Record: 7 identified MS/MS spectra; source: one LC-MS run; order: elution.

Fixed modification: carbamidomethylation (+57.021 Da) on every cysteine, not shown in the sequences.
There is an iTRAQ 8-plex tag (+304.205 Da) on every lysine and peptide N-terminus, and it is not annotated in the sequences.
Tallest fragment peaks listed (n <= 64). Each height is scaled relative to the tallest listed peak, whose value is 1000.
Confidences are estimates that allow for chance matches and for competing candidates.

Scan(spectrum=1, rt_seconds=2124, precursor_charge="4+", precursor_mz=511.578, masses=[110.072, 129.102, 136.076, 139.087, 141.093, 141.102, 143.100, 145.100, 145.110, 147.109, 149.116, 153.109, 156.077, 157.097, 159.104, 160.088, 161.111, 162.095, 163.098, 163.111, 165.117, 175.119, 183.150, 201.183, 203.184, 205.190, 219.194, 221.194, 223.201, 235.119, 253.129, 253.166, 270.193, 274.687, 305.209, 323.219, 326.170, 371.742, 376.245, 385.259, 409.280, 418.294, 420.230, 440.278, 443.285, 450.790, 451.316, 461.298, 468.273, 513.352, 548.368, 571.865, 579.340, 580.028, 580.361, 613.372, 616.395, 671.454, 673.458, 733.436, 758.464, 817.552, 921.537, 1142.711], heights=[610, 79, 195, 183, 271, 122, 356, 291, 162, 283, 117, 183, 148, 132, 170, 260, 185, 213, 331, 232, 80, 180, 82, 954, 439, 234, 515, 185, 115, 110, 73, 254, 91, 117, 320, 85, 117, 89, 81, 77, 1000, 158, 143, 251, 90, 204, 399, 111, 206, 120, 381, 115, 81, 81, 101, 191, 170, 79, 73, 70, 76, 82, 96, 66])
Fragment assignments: 451.316: y1+ +K; 548.368: y2+ +P; 274.687: y2++; 817.552: y4+ +LR; 409.280: y4++; 1142.711: y7+ +PLD; 571.865: y7++; 468.273: b1+ +Y; 450.790: b2++ +K; 613.372: b5++ +PLD; 440.278: a1+; 326.170: internal-PLD; 758.464: internal-KPLD; 136.076: imm Y; 305.209: cleaved tag
Possible peptides:
#1 YKPLDLRPK selected as M+1 (near certain, 98%)
Monoisotopic mass: 2041.2816 Da
Intensity explained: 28%
Residues whose order the peaks leave open: P3-D5, L6-R7

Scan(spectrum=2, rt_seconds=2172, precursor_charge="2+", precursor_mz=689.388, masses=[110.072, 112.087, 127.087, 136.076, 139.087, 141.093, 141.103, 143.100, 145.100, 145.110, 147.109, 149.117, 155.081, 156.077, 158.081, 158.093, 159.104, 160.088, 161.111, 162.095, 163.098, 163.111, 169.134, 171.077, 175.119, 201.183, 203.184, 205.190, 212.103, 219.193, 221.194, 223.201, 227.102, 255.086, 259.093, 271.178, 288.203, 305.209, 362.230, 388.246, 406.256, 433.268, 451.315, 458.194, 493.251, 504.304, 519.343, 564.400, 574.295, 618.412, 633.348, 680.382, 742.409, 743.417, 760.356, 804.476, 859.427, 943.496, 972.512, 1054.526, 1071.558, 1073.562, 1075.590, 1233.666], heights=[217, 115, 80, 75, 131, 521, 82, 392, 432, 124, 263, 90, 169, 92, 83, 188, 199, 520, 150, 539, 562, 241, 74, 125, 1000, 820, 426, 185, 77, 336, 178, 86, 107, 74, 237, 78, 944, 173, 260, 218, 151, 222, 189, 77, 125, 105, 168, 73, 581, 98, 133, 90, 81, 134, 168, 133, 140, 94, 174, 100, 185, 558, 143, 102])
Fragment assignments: 175.119: y1+ +R; 288.203: y2+ +L; 742.409: y6+; 433.268: b1+ +Q; 504.304: b2+ +A; 633.348: b3+ +E; 972.512: b6+ +PEL; 158.093: y1-NH3+; 271.178: y2-NH3+; 112.087: imm R-NH3; 305.209: cleaved tag; 743.417: y6+ isotope
Possible peptides:
#1 QAEPELDLR selected as M+3 (near certain, 99%)
Monoisotopic mass: 1373.7457 Da
Intensity explained: 23%
Residues whose order the peaks leave open: P4-L6

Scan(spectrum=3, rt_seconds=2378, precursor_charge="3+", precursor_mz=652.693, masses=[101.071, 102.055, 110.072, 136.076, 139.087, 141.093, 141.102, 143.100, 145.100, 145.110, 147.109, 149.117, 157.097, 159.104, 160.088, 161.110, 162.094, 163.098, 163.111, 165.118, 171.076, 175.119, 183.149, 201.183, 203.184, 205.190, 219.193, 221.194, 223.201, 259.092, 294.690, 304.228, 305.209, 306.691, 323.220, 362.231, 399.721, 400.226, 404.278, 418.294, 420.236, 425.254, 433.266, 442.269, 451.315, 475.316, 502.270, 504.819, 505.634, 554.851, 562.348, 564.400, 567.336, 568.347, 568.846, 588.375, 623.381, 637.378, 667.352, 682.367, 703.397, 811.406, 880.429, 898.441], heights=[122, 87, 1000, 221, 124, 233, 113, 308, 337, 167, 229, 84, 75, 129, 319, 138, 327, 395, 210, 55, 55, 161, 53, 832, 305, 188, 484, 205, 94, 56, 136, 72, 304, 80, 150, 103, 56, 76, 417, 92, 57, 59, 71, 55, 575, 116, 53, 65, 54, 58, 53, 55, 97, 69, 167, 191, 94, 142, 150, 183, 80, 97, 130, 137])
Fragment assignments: 451.315: y1+ +K; 588.375: y2+ +H; 294.690: y2++; 703.397: y3+ +D; 404.278: b1+ +V; 567.336: b2+ +Y; 682.367: b3+ +D; 811.406: b4+ +E; 898.441: b5+ +S; 880.429: b5-H2O+; 101.071: imm Q; 102.055: imm E; 110.072: imm H; 136.076: imm Y; 305.209: cleaved tag
Possible peptides:
#1 VYDESIQLDHK selected as M+1 (near certain, 98%)
Monoisotopic mass: 1954.0621 Da
Intensity explained: 33%
Residues whose order the peaks leave open: I6-L8

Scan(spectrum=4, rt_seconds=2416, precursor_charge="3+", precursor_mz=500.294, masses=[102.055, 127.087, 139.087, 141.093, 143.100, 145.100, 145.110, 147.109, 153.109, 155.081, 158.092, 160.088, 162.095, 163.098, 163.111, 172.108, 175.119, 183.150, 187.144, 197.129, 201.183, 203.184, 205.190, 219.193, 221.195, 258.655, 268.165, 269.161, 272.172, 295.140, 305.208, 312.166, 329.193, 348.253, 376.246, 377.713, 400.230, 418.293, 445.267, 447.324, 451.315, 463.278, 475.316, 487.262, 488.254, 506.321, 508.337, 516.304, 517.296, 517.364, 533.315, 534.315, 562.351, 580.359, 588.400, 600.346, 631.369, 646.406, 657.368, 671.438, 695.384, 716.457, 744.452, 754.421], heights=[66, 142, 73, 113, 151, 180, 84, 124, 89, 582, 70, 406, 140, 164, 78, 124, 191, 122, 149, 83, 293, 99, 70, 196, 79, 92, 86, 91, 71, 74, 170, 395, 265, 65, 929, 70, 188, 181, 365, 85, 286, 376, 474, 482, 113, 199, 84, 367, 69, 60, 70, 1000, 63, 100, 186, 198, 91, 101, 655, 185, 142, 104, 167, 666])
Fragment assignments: 175.119: y1+ +R; 329.193: y3+ +PG; 400.230: y4+ +A; 487.262: y5+ +S; 600.346: y6+ +L; 657.368: y7+ +G; 754.421: y8+ +P; 377.713: y8++; 376.246: b1+ +A; 463.278: b2+ +S; 534.315: b3+ +A; 631.369: b4+ +P; 744.452: b5+ +L; 158.092: y1-NH3+; 312.166: y3-NH3+; 445.267: b2-H2O+; 516.304: b3-H2O+; 348.253: a1+; 506.321: a3+; 716.457: a5+; 127.087: internal-PG-CO; 155.081: internal-PG; 268.165: internal-LPG
Possible peptides:
#1 ASAPLPGLSAPGR selected as M+1 (near certain, 99%)
Monoisotopic mass: 1496.8618 Da
Intensity explained: 58%
Residues whose order the peaks leave open: P11-G12

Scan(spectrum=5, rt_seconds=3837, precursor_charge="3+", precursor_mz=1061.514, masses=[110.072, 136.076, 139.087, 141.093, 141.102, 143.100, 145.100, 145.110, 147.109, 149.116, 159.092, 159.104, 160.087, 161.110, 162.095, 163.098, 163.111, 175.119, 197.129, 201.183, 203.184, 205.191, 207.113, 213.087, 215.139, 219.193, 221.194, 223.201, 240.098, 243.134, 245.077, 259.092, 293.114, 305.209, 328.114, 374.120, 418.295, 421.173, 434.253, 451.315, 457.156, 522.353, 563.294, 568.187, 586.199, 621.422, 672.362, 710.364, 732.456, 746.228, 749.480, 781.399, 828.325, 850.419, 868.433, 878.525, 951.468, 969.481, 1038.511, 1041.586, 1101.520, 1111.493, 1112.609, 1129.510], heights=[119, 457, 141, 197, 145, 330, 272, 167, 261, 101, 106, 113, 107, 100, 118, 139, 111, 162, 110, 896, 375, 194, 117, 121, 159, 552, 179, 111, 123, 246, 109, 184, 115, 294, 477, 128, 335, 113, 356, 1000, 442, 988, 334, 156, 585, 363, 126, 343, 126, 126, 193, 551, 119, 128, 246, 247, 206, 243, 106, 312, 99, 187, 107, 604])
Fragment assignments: 451.315: y1+ +K; 522.353: y2+ +A; 621.422: y3+ +V; 749.480: y4+ +Q; 878.525: y5+ +E; 1041.586: y6+ +Y; 434.253: b1+ +E; 563.294: b2+ +E; 710.364: b3+ +F; 781.399: b4+ +A; 868.433: b5+ +S; 969.481: b6+ +T; 1129.510: b7+ +C; 732.456: y4-NH3+; 850.419: b5-H2O+; 951.468: b6-H2O+; 1111.493: b7-H2O+; 1101.520: a7+; 213.087: internal-PD; 215.139: internal-EI-CO; 243.134: internal-EI; 245.077: internal-DE; 259.092: internal-EE; 293.114: internal-YE; 328.114: internal-PDD; 374.120: internal-DEE; 421.173: internal-YEQ; 457.156: internal-PDDE; 586.199: internal-PDDEE; 136.076: imm Y
Possible peptides:
#1 EEFASTCPDDEEIELAYEQVAK selected as M+1 (near certain, 99%)
Monoisotopic mass: 3180.5270 Da
Intensity explained: 59%
Residues whose order the peaks leave open: P8-A16

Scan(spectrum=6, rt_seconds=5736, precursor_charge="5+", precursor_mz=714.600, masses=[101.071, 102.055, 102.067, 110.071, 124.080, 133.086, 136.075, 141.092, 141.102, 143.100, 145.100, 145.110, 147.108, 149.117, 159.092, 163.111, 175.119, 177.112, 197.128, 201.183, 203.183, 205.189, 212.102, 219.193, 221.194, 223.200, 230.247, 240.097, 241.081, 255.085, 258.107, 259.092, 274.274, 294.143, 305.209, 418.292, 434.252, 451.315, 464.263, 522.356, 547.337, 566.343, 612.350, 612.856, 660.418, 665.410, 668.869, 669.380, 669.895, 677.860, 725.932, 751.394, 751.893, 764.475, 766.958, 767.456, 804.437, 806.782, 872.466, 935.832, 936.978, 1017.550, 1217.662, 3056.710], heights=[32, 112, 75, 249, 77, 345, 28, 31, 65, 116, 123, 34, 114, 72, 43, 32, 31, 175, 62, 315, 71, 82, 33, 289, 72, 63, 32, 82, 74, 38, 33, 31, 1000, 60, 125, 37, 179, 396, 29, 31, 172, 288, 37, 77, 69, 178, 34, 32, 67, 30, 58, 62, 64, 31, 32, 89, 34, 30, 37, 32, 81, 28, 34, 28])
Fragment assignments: 451.315: y1+ +K; 566.343: y2+ +D; 665.410: y3+ +V; 764.475: y4+ +V; 434.252: b1+ +E; 547.337: b2+ +L; 660.418: b3+ +I; 1017.550: b6+ +NNE; 1217.662: b8+ +LS; 677.860: b9++ +H; 751.394: b10++ +F; 872.466: b12++ +LE; 936.978: b13++ +E; 806.782: b15+++ +IK; 101.071: imm Q; 102.055: imm E; 110.071: imm H; 305.209: cleaved tag; 751.893: b10++ isotope
Possible peptides:
#1 ELINNELSHFLEEIKEQEVVDK selected as M+1 (near certain, 98%)
Monoisotopic mass: 3566.9600 Da
Intensity explained: 34%
Residues whose order the peaks leave open: N4-E6, L7-S8, L11-E12, I14-K15, E16-E18

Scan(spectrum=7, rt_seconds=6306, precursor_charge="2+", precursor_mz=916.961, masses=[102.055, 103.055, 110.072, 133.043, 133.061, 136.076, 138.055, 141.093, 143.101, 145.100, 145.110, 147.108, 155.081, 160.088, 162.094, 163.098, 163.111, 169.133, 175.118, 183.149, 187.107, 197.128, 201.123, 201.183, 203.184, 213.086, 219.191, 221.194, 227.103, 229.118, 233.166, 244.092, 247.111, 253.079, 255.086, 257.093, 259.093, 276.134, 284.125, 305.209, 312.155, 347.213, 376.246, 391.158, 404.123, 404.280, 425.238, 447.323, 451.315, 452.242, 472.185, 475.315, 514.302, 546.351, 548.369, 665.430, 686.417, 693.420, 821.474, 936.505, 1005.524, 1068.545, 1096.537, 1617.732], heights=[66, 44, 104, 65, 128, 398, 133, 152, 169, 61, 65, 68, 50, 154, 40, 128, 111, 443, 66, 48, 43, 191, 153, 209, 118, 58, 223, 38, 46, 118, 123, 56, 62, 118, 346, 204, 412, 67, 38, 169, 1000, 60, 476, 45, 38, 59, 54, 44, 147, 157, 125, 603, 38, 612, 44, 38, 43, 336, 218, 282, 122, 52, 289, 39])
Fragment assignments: 376.246: b1+ +A; 475.315: b2+ +V; 546.351: b3+ +A; 693.420: b4+ +F; 821.474: b5+ +Q; 936.505: b6+ +D; 1096.537: b7+ +C; 447.323: a2+; 1068.545: a7+; 312.155: internal-PVD; 391.158: internal-FQD; 404.123: internal-QDC; 425.238: internal-PVDL; 472.185: internal-DCPV; 133.043: imm C(cam); 305.209: cleaved tag
Possible peptides:
#1 AVAFQDCPVDLFF (near certain, 99%)
Monoisotopic mass: 1831.9122 Da
Intensity explained: 43%
Cleavage: one end was not made by the enzyme
Residues whose order the peaks leave open: P8-F13

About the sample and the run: The sample derives from Homo sapiens. The study looks for proteins that differ in uterosacral ligament connective tissue between women with pelvic organ prolapse and control women. Tissue from four prolapse patients and four controls was labelled with iTRAQ, and the labelled samples were pooled and analysed together; candidates were checked by western blot. The sample: material: uterosacral ligament connective tissue. The protease here was trypsin. Acquisition instrument: Q Exactive.